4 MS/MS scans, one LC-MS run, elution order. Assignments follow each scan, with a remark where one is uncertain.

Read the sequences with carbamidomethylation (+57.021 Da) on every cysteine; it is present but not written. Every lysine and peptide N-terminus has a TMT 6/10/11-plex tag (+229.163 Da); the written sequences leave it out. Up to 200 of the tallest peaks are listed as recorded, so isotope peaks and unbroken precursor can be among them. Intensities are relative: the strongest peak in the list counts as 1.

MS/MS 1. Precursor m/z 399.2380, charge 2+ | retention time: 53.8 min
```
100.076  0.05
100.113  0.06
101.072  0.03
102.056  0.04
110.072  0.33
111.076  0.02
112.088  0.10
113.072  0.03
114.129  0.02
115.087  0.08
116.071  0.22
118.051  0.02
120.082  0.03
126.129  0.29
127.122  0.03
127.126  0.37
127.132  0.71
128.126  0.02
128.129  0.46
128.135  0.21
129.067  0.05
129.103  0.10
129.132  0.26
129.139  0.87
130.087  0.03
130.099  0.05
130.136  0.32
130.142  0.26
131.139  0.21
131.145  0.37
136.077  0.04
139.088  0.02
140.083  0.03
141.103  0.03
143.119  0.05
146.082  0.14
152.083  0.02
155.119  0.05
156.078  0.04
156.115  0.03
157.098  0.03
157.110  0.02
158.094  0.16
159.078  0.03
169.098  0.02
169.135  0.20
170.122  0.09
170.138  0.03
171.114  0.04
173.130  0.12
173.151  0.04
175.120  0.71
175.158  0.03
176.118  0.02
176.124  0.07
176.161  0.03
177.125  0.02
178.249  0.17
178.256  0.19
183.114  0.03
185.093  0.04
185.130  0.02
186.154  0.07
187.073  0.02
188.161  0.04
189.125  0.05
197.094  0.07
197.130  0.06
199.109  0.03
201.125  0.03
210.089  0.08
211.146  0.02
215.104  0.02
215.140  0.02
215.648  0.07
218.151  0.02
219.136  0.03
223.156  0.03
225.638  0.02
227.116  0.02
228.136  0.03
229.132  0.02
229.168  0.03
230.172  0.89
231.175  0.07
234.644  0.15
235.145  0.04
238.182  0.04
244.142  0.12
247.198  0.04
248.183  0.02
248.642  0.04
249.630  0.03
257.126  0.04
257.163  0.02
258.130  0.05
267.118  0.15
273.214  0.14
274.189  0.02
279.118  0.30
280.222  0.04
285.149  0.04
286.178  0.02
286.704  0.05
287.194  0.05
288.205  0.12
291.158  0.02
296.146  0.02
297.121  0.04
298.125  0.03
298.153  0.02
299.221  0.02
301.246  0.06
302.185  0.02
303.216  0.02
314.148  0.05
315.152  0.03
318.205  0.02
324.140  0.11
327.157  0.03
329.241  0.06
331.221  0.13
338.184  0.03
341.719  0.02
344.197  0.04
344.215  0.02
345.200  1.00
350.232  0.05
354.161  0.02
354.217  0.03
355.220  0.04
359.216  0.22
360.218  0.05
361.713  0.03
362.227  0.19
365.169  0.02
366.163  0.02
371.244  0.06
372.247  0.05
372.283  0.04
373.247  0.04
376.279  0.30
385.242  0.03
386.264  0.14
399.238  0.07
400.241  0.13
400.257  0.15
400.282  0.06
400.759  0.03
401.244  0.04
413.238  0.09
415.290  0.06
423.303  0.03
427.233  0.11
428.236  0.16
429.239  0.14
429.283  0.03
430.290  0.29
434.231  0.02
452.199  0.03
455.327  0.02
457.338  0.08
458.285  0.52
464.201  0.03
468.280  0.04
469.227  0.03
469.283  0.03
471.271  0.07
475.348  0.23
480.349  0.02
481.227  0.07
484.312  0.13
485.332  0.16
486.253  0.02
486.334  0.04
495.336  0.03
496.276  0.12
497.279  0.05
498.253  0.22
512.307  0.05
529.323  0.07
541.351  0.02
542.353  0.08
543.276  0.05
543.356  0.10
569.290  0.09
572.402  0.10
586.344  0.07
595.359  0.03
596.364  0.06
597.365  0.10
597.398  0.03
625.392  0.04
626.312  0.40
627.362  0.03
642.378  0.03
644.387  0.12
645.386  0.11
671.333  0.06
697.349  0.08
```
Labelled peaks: no ion series assigned
Interpretation: no peptide assigned
Neutral mass: 796.461 Da

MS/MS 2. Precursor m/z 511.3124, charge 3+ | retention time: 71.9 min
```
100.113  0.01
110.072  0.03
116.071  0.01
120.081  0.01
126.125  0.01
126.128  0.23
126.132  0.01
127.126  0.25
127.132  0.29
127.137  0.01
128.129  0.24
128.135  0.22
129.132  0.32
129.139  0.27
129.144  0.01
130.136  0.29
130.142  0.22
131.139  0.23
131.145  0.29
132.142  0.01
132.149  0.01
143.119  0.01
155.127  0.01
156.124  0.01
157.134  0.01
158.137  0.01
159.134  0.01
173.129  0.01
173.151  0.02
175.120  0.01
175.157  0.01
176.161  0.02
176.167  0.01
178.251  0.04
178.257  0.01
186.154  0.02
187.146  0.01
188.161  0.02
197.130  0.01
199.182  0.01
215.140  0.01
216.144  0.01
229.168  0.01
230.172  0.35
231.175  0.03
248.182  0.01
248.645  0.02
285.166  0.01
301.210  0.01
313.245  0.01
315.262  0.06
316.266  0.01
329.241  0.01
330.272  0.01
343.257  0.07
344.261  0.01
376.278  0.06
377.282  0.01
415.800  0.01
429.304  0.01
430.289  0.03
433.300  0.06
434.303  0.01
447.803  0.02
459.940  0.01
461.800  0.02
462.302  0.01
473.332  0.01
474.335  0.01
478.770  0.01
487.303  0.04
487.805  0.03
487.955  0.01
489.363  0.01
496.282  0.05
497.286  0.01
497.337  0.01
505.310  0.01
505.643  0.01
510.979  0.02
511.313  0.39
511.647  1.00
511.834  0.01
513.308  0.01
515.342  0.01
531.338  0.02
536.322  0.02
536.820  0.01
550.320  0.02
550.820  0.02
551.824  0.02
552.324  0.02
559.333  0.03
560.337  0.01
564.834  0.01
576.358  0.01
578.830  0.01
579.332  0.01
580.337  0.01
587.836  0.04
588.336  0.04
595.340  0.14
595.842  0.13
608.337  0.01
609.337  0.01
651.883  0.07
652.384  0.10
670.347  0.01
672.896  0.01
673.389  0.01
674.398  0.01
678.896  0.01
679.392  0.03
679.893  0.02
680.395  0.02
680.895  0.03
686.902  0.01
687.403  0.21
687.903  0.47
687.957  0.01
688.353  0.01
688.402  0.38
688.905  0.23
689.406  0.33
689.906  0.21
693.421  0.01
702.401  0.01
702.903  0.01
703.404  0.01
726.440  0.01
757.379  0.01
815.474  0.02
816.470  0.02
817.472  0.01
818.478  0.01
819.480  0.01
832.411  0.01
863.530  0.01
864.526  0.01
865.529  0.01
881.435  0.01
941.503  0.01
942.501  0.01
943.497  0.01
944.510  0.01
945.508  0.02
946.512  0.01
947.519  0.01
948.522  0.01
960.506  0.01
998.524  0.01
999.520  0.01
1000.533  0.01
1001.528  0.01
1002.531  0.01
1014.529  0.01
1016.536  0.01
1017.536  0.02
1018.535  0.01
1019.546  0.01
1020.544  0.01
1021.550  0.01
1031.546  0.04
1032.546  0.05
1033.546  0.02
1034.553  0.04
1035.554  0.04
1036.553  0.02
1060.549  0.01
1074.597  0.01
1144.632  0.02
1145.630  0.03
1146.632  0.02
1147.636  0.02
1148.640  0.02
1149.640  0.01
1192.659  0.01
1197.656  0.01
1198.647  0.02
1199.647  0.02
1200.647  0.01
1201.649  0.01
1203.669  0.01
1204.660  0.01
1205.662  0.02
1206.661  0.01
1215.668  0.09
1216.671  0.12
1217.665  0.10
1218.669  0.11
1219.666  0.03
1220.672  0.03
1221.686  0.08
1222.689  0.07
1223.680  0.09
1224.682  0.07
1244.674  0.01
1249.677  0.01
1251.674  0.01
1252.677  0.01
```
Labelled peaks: no ion series assigned
Interpretation: none found
Neutral mass: 1530.915 Da

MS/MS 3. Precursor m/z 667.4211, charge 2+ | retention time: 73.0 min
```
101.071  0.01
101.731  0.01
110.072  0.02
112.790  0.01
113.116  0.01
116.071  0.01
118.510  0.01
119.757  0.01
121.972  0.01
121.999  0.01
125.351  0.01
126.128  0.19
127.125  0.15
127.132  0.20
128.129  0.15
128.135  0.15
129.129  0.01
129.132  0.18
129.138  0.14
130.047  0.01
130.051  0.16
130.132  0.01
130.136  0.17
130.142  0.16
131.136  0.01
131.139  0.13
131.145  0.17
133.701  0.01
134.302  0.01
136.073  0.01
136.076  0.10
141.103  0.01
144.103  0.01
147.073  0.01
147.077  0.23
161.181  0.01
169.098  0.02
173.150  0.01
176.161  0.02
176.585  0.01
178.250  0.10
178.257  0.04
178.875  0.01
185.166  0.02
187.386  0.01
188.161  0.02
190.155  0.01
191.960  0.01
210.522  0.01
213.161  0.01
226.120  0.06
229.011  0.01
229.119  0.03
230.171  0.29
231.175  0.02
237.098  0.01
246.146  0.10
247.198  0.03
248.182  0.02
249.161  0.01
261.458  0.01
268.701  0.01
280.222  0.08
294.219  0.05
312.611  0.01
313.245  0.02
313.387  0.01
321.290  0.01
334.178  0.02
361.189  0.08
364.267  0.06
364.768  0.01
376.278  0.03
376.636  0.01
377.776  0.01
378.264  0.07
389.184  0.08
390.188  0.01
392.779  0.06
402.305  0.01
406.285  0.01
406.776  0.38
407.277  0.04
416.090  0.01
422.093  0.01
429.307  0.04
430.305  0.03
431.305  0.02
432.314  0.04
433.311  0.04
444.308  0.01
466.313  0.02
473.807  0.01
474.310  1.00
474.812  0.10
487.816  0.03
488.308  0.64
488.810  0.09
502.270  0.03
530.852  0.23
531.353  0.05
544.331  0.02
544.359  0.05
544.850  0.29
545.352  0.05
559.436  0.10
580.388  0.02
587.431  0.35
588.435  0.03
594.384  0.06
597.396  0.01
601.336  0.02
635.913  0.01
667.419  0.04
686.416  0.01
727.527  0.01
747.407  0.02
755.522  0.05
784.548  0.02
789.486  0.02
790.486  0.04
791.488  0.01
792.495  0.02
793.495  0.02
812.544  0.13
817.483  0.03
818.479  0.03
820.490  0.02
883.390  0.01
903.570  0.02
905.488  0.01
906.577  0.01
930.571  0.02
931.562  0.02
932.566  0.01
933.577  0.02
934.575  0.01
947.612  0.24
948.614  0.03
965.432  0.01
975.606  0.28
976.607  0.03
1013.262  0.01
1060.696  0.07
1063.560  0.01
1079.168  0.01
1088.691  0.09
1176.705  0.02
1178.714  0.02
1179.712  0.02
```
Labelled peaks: 147.08 is y1 +Q, 246.15 is y2 +V, 747.41 is y7, 587.43 is b1 +K, 755.52 is b3 +PA, 812.54 is b4 +G, 406.78 is b4^2+, 975.61 is b5 +Y, 488.31 is b5^2+, 1088.69 is b6 +I, 544.85 is b6^2+, 594.38 is b7^2+ +V, 229.12 is y2-17, 559.44 is a1, 727.53 is a3, 784.55 is a4, 947.61 is a5, 1060.70 is a6, 667.42 is p^2+, 141.10 is internal PA-28, 169.10 is internal PA, 185.17 is internal IV-28, 213.16 is internal IV, 226.12 is internal PAG, 334.18 is internal GYI, 389.18 is internal PAGY, 502.27 is internal PAGYI, 601.34 is internal PAGYIV, 101.07 is immonium Q, 136.08 is immonium Y, 230.17 is intact tag, 126.13 is reporter ion, 127.13 is reporter ion, 127.13 is reporter ion, 128.13 is reporter ion, 128.14 is reporter ion, 129.13 is reporter ion, 129.13 is reporter ion, 129.14 is reporter ion, 130.13 is reporter ion, 130.14 is reporter ion, 130.14 is reporter ion, 131.14 is reporter ion, 131.14 is reporter ion, 131.15 is reporter ion, 231.18 is intact tag 13C, 390.19 is internal PAGY 13C, 407.28 is b4^2+ 13C, 488.81 is b5^2+ 13C, 545.35 is b6^2+ 13C, 588.44 is b1 13C, 948.61 is a5 13C, 976.61 is b5 13C
Interpretation: KPAGYIVQ
Match confidence: 75%
Other possibilities: other (prob. 25%)
Neutral mass: 1332.828 Da

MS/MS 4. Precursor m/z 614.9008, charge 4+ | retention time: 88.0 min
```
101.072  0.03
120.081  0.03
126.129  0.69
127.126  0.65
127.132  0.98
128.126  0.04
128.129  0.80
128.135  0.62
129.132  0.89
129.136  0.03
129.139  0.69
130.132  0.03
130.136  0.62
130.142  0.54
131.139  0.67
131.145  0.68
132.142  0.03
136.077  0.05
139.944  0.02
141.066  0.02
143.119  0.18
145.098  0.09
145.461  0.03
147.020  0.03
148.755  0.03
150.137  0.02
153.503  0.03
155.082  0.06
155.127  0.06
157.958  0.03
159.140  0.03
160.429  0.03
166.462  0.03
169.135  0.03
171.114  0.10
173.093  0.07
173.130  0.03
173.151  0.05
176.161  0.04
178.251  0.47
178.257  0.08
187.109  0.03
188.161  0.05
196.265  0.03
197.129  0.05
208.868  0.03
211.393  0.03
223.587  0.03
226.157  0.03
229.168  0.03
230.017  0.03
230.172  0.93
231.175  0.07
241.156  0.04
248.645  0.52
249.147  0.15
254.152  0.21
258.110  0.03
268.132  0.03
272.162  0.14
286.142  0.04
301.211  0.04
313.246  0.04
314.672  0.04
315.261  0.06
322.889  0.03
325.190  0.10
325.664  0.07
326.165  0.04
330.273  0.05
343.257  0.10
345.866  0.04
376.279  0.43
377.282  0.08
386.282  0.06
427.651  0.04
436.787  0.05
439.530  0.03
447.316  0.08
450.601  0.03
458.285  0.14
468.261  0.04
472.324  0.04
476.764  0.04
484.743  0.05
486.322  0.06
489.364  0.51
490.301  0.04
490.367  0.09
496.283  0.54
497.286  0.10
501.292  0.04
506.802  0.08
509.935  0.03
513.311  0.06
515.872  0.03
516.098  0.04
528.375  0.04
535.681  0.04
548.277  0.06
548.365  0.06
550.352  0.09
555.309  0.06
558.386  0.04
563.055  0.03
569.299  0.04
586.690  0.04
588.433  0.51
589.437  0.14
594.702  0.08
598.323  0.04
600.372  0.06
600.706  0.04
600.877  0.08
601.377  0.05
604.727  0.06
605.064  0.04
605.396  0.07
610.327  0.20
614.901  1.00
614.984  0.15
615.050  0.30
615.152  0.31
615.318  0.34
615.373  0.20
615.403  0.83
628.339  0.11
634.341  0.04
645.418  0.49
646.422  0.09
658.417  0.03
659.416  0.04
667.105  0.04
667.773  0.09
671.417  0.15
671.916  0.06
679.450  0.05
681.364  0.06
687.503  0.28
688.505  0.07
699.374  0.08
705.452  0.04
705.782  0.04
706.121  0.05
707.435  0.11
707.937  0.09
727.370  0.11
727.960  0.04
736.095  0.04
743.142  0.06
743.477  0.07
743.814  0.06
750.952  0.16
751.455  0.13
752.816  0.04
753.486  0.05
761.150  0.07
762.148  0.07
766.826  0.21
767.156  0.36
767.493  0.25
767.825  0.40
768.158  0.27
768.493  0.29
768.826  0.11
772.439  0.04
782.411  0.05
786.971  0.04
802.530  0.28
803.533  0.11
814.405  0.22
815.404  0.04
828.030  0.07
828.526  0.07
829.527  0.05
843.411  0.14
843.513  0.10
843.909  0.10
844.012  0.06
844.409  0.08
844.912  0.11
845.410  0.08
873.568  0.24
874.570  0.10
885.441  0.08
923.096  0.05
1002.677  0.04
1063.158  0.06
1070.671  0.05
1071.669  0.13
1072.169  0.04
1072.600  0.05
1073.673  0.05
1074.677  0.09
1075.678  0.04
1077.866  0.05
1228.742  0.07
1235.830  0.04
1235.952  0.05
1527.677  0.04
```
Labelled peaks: 447.32 is y2 +KA, 548.37 is y3 +T, 645.42 is y4 +P, 1002.68 is y5 +K, 558.39 is y6^2+ +L, 679.45 is y8^2+ +EI, 667.11 is y12^3+, 705.45 is y13^3+ +D, 343.26 is b1 +I, 458.29 is b2 +D, 436.79 is b4^2+ +KG, 486.32 is b5^2+ +V, 550.35 is b6^2+ +Q, 1228.74 is b7 +E, 671.42 is b8^2+ +I, 727.96 is b9^2+ +L, 604.73 is b10^3+ +K, 315.26 is a1, 614.90 is p^4+, 101.07 is immonium Q, 230.17 is intact tag, 126.13 is reporter ion, 127.13 is reporter ion, 127.13 is reporter ion, 128.13 is reporter ion, 128.13 is reporter ion, 128.14 is reporter ion, 129.13 is reporter ion, 129.14 is reporter ion, 129.14 is reporter ion, 130.13 is reporter ion, 130.14 is reporter ion, 130.14 is reporter ion, 131.14 is reporter ion, 131.15 is reporter ion, 132.14 is reporter ion 13C, 231.18 is intact tag 13C, 605.06 is b10^3+ 13C, 605.40 is b10^3+ 13C2, 615.15 is p^4+ 13C, 615.40 is p^4+ 13C2, 646.42 is y4 13C, 671.92 is b8^2+ 13C, 705.78 is y13^3+ 13C, 706.12 is y13^3+ 13C2
Interpretation: IDKGVQEILKPTKA
Match confidence: 90%
Calculated mass: 2455.5549 Da
Precursor error: +7.8 ppm
Explained intensity: 47%
From protein: ABC transporter related (Dhaf_4558, B8FWR1)
Neutral mass: 2455.574 Da

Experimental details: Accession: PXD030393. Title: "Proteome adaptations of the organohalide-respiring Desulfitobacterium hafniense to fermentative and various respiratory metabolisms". Derived from Desulfitobacterium hafniense DCB-2. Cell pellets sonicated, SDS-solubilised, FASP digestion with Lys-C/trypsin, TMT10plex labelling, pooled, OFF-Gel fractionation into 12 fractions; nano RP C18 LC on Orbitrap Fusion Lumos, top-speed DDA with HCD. Recorded for this sample: strain: DCB-2; material: cells; extract: OFF-Gel peptide fraction; fraction: 11. The peptides result from digestion with trypsin. Acquired on Orbitrap Fusion Lumos with HCD.